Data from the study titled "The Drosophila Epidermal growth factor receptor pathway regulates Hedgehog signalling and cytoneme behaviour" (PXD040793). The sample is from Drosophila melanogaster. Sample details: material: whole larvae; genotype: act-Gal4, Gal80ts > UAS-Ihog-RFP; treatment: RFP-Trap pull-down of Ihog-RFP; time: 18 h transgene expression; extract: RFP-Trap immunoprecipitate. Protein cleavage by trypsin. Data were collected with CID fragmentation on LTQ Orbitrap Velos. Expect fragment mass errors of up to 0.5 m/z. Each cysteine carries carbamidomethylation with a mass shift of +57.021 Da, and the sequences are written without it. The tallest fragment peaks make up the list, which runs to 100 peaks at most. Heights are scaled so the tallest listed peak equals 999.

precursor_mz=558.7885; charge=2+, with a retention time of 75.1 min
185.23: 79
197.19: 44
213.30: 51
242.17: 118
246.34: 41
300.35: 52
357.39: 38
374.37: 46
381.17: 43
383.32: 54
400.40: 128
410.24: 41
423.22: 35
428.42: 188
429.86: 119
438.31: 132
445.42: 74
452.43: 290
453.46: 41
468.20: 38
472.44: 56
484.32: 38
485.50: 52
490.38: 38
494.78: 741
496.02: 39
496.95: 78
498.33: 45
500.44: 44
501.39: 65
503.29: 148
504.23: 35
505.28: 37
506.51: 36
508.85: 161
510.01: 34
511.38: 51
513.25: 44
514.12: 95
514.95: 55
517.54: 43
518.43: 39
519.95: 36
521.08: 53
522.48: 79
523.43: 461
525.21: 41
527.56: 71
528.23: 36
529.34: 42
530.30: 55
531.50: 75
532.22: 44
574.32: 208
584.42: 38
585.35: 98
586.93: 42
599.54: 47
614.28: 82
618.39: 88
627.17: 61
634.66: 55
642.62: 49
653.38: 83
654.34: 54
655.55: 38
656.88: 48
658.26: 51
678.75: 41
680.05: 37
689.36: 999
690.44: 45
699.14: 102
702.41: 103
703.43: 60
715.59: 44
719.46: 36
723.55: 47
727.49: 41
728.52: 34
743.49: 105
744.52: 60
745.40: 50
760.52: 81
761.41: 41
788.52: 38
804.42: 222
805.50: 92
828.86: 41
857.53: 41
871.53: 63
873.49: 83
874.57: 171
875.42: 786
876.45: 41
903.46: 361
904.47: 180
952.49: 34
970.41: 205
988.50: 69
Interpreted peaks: {"b3": 242.17, "y2": 246.34, "y3": 374.37, "b4-H2O": 410.24, "b4": 428.42, "y7++": 438.31, "y8++": 494.78, "y4": 503.29, "y4 isotope": 504.23, "y5": 574.32, "b6": 614.28, "y6": 689.36, "y6 isotope": 690.44, "b7": 743.49, "b7 isotope": 744.52, "y7": 875.42, "y7 isotope": 876.45, "b9-H2O": 952.49, "b9": 970.41, "y8": 988.50}
Assignment: GALWDAEQVK, secure
PTMs: none
Theoretical neutral mass: 1115.5611 Da
Precursor error: +1.2 ppm
Measured neutral mass: 1115.562 Da
Residues the ladder does not order: G1-A2